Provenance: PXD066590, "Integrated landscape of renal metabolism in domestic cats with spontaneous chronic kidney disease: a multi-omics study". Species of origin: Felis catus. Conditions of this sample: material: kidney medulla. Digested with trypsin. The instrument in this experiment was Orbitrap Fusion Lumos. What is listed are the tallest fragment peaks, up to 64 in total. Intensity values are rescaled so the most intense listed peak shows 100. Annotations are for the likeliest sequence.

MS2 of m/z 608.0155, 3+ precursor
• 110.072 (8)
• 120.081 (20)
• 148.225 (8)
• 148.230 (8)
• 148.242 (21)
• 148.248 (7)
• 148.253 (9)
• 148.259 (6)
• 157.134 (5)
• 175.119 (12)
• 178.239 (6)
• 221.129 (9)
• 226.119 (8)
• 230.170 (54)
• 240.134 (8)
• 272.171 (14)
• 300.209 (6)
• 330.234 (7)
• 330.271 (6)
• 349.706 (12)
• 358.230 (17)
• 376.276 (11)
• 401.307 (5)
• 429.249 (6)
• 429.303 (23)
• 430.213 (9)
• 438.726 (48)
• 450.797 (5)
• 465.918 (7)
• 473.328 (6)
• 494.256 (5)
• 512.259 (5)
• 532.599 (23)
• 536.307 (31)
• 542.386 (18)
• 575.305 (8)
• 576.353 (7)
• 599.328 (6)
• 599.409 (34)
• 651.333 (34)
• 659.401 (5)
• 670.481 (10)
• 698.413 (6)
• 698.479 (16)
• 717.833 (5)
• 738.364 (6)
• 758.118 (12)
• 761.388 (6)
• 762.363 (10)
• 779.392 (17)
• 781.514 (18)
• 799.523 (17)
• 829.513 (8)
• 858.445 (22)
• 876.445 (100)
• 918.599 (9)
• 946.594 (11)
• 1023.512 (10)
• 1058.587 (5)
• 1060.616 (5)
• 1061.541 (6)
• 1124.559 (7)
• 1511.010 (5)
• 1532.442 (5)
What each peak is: 536.307 y2, 651.333 y3, 779.392 y4, 876.445 y5, 438.726 y5 2+, 1023.512 y6, 512.259 y6 2+, 1124.559 y7, 429.303 b2, 542.386 b3, 599.409 b4, 300.209 b4 2+, 698.479 b5, 799.523 b6, 946.594 b7, 761.388 y4-H2O, 762.363 y4-NH3, 430.213 y5-NH3 2+, 781.514 b6-H2O, 330.271 a1, 401.307 a2, 670.481 a5, 918.599 a7, 226.119 PQ internal, 120.081 imm(F), 230.170 whole tag
Top candidate: K[TMT6plex]AIGVTFPQDK[TMT6plex]C[Carbamidomethyl] 98%
Molecular formula: C76[13C]8H138N18[15N]2O22S
Calculated mass: 1821.0224 Da
Error: +1.2 ppm
Cleavages seen: 9 of 11
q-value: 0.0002
Protein: Trans-1,2-dihydrobenzene-1,2-diol dehydrogenase (BAX, A0ABI7Y8B6)
Location: 324-335
Species: Felis catus
Stretches of unproven order: K1-A2, K11-C12